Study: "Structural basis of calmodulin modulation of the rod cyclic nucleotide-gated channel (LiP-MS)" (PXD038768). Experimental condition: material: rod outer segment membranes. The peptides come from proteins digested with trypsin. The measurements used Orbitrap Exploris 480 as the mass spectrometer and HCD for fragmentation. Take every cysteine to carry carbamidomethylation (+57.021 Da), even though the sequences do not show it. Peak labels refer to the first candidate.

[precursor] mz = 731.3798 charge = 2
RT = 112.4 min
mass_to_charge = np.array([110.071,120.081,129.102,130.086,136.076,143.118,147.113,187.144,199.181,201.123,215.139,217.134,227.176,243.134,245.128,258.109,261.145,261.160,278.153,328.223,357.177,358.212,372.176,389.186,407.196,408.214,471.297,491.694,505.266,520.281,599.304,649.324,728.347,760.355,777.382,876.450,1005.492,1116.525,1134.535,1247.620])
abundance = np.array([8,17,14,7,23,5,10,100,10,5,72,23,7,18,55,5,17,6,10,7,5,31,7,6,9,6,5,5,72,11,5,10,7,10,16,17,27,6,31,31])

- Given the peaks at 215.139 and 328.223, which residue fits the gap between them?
  The gap amounts to 113.084; the matching residue is leucine or isoleucine (L/I) at residue mass 113.084.

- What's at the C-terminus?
  Residue: lysine (K).

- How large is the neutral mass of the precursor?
  With 1.00728 as the proton mass, (m/z − 1.00728) × 2 = 1460.745 Da.

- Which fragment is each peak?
  147.113 = y1 +K, 278.153 = y2 +M, 407.196 = y3 +E, 520.281 = y4 +L, 649.324 = y5 +E, 777.382 = y6 +Q, 876.450 = y7 +V, 1005.492 = y8 +E, 1134.535 = y9 +E, 1247.620 = y10 +L, 215.139 = b2 +TL, 328.223 = b3 +L, 129.102 = y1-H2O, 130.086 = y1-NH3, 389.186 = y3-H2O, 760.355 = y6-NH3, 1116.525 = y9-H2O, 187.144 = a2, 199.181 = internal LL-CO, 227.176 = internal LL, 243.134 = internal LE, 258.109 = internal QE, 357.177 = internal EVQ, 372.176 = internal LEE

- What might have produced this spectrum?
  TLLEEVQELEMK
ID confidence: 0.99
Could also be: none found

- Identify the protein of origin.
  Phospholipid-transporting ATPase IB (ATP8A2, C7EXK4), residues 1059 to 1070.

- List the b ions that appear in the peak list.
  b2 and b3.